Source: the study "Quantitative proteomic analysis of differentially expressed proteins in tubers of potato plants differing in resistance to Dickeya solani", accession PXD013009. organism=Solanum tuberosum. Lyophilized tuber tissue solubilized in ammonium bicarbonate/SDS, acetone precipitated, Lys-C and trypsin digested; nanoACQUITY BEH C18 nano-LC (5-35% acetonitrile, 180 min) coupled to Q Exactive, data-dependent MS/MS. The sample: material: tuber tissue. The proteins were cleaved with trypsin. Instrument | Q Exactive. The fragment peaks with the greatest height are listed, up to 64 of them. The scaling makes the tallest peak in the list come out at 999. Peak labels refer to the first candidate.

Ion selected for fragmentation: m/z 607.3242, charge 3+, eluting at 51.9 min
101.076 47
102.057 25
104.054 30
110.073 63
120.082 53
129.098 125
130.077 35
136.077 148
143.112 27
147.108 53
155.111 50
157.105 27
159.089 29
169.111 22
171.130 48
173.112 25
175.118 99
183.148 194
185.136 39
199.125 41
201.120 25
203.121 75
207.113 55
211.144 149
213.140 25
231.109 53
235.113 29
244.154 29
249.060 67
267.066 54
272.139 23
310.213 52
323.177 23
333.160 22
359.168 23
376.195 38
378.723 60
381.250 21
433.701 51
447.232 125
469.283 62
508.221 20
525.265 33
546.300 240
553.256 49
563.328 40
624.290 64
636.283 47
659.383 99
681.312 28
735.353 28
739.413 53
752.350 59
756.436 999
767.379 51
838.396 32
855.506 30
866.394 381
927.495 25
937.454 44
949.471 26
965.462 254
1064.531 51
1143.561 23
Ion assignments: 104.054 = M immonium, 110.073 = H immonium, 175.118 = y1, 183.148 = internal-PL-CO, 203.121 = a2, 211.144 = internal-PL, 272.139 = y2-NH3, 310.213 = internal-VPL, 376.195 = y3, 378.723 = y7²⁺, 381.250 = internal-PLVA, 433.701 = b9²⁺, 447.232 = y4, 546.300 = y5, 553.256 = b5, 624.290 = b6, 659.383 = y6, 681.312 = b7, 739.413 = y7-NH3, 752.350 = b8, 756.436 = y7, 838.396 = a9, 855.506 = y8, 866.394 = b9, 965.462 = b10, 1064.531 = b11
Candidates: {"VMQGHAGANVVPLVASNR": "high"}
PTMs: none | Formula: C77H130N26O23S | Backbone bonds with an ion: 12 of 17 | Measured neutral mass: 1818.951 Da | Stretches of unproven order: V1-H5, S16-N17